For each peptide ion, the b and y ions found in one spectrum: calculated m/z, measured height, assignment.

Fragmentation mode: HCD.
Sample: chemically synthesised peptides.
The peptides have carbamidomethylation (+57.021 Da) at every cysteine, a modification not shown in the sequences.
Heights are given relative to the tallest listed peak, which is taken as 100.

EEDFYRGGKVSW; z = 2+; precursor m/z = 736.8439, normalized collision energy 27
292.129=100.0 (y2)
591.283=74.0 (b10 2+)
634.799=74.0 (b11 2+)
1082.490=64.0 (b9)
1181.559=63.0 (b10)
205.097=41.0 (y1)
550.288=29.0 (y9 2+)
607.801=27.0 (y10 2+)
1214.595=22.0 (y10)
672.323=19.0 (y11 2+)
952.500=16.0 (y8)
259.092=14.0 (b2)
840.352=13.0 (b6)
789.437=12.0 (y7)
954.395=11.0 (b8)
374.119=10.0 (b3)
541.749=10.0 (b9 2+)
1099.568=10.0 (y9)
1268.591=10.0 (b11)
391.198=7.0 (y3)
633.336=7.0 (y6)
519.293=4.0 (y4)
521.188=3.0 (b4)
897.374=2.0 (b7)
1343.638=2.0 (y11)
476.754=1.0 (y8 2+)

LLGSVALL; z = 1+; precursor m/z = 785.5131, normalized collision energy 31
541.334=100.0 (b6)
284.197=85.9 (b3)
227.175=84.4 (b2)
371.229=65.6 (b4)
470.297=37.5 (b5)
245.186=32.8 (y2)
654.419=20.3 (b7)
316.223=10.9 (y3)
672.429=7.8 (y7)

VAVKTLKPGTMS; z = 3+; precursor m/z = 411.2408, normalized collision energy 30
106.050=100.0 (y1)
171.113=74.0 (b2)
492.212=39.0 (y5)
834.439=26.0 (y8)
481.771=25.0 (y9 2+)
566.823=16.0 (y11 2+)
612.408=15.0 (b6)
620.307=15.0 (y6)
499.324=13.0 (b5)
237.090=10.0 (y2)
270.181=9.0 (b3)
733.391=9.0 (y7)
962.534=9.0 (y9)
398.276=6.0 (b4)
498.316=6.0 (b10 2+)
531.305=5.0 (y10 2+)
740.503=5.0 (b7)
447.792=2.0 (b9 2+)

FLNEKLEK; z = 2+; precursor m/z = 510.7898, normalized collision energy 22
760.420=100.0 (y6)
261.160=40.0 (b2)
437.256=26.0 (y7 2+)
874.467=22.0 (b7)
147.113=18.0 (y1)
380.714=18.0 (y6 2+)
517.334=11.0 (y4)
646.377=10.0 (y5)
873.504=9.0 (y7)
504.245=6.0 (b4)
745.424=6.0 (b6)
276.155=5.0 (y2)
375.203=5.0 (b3)
389.239=5.0 (y3)
632.340=3.0 (b5)

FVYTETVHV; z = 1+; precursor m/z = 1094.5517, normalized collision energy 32
255.145=100.0 (y2)
977.473=18.0 (b8)
247.144=16.0 (b2)
354.214=16.0 (y3)
455.261=14.0 (y4)
741.345=13.0 (b6)
410.207=11.0 (b3)
848.415=10.0 (y7)
511.255=9.0 (b4)
685.352=9.0 (y6)
584.304=6.0 (y5)
640.298=6.0 (b5)
840.414=5.0 (b7)

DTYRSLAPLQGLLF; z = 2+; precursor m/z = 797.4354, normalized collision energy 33
807.400=100.0 (b7)
601.812=61.0 (b11 2+)
1202.616=50.0 (b11)
279.170=35.0 (y2)
452.730=30.0 (b8 2+)
1017.536=27.0 (b9)
1315.700=20.0 (b12)
736.362=16.0 (b6)
1145.595=13.0 (b10)
166.086=10.0 (y1)
536.246=7.0 (b4)
573.301=7.0 (b10 2+)
787.471=7.0 (y7)
404.203=6.0 (b7 2+)
623.278=5.0 (b5)
217.082=3.0 (b2)
577.334=2.0 (y5)
658.354=2.0 (b12 2+)
904.452=2.0 (b8)

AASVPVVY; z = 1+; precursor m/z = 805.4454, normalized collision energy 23
477.271=100.0 (y4)
525.303=9.0 (b6)
624.372=7.0 (b7)
281.150=6.0 (y2)
329.182=6.0 (b4)
576.339=3.0 (y5)
230.114=2.0 (b3)
426.235=2.0 (b5)

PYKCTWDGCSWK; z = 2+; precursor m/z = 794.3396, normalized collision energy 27
664.282=100.0 (y10 2+)
1199.461=100.0 (y9)
745.813=52.0 (y11 2+)
637.276=48.0 (y5)
1039.430=47.0 (y8)
261.123=40.0 (b2)
1327.556=36.0 (y10)
938.383=25.0 (y7)
951.403=23.0 (b7)
389.218=22.0 (b3)
752.303=19.0 (y6)
147.113=18.0 (y1)
549.249=18.0 (b4)
333.192=13.0 (y2)
420.224=11.0 (y3)
721.287=8.0 (b11 2+)
1441.566=8.0 (b11)
650.297=7.0 (b5)
1008.424=7.0 (b8)
1255.487=6.0 (b10)

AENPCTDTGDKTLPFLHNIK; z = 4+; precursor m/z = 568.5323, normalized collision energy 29
653.000=100.0 (y17 3+)
868.504=75.5 (y7)
201.087=72.2 (b2)
434.756=50.0 (y7 2+)
850.454=25.6 (y15 2+)
511.299=17.8 (y4)
930.470=17.8 (y16 2+)
315.130=16.7 (b3)
495.280=15.6 (y13 3+)
147.113=13.3 (y1)
624.383=11.1 (y5)
691.014=11.1 (y18 3+)
771.451=10.0 (y6)
620.649=8.9 (y16 3+)
605.869=7.8 (y10 2+)
799.930=7.8 (y14 2+)
374.240=6.7 (y3)
691.893=6.7 (y12 2+)
981.588=6.7 (y8)
1082.636=6.7 (y9)
491.298=4.4 (y8 2+)
978.996=4.4 (y17 2+)
260.197=3.3 (y2)
256.153=2.2 (y4 2+)
312.695=2.2 (y5 2+)
541.821=2.2 (y9 2+)

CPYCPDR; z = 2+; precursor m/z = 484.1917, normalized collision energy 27
710.293=100.0 (y5)
404.176=98.0 (y6 2+)
387.199=95.0 (y3)
547.229=77.0 (y4)
421.154=46.0 (b3)
807.345=36.0 (y6)
175.119=29.0 (y1)
258.091=13.0 (b2)
581.185=12.0 (b4)
355.650=11.0 (y5 2+)
793.264=6.0 (b6)
274.118=4.0 (y4 2+)
290.146=3.0 (y2)

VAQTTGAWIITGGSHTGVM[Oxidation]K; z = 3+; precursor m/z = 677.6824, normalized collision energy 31
990.467=100.0 (y10)
1103.551=82.0 (y11)
889.420=64.0 (y9)
171.113=43.0 (b2)
552.279=32.0 (y11 2+)
866.938=30.0 (y17 2+)
701.861=27.0 (y13 2+)
1216.635=27.0 (y12)
299.171=26.0 (b3)
765.890=25.0 (y15 2+)
816.414=24.0 (y16 2+)
495.737=23.0 (y10 2+)
551.286=16.0 (y5)
608.821=16.0 (y12 2+)
294.148=14.0 (y2)
832.398=14.0 (y8)
688.345=13.0 (y6)
147.113=12.0 (y1)
445.213=12.0 (y9 2+)
450.238=12.0 (y4)
1402.715=12.0 (y13)
775.377=10.0 (y7)
400.219=6.0 (b4)
966.486=6.0 (y19 2+)
388.192=5.0 (y7 2+)
815.405=5.0 (b8)

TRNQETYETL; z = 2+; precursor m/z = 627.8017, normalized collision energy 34
1022.454=100.0 (b8)
233.150=73.0 (y2)
893.411=69.0 (b7)
730.348=64.0 (b6)
629.300=43.0 (b5)
132.102=37.0 (y1)
1123.501=11.0 (b9)
500.258=10.0 (b4)
258.156=7.0 (b2)
362.192=7.0 (y3)
365.678=6.0 (b6 2+)
372.199=6.0 (b3)
447.209=4.0 (b7 2+)

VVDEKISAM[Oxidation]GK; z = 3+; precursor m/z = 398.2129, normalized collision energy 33
509.239=100.0 (y5)
622.323=78.0 (y6)
147.113=41.0 (y1)
204.134=32.0 (y2)
497.747=27.0 (y9 2+)
351.170=26.0 (y3)
422.207=22.0 (y4)
375.713=21.0 (y7 2+)
547.282=18.0 (y10 2+)
750.418=17.0 (y7)
199.144=16.0 (b2)
440.234=16.0 (y8 2+)
879.460=5.0 (y8)
314.171=4.0 (b3)
994.487=4.0 (y9)

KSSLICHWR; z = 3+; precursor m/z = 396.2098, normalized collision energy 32
658.288=100.0 (y4)
175.119=72.6 (y1)
771.372=53.2 (y5)
498.257=46.8 (y3)
361.198=43.5 (y2)
329.648=14.5 (y4 2+)
386.190=12.9 (y5 2+)
249.632=11.3 (y3 2+)
884.456=11.3 (y6)
442.732=9.7 (y6 2+)
529.764=9.7 (y8 2+)
486.248=6.5 (y7 2+)
216.134=4.8 (b2)
416.250=4.8 (b4)
303.166=3.2 (b3)
971.488=3.2 (y7)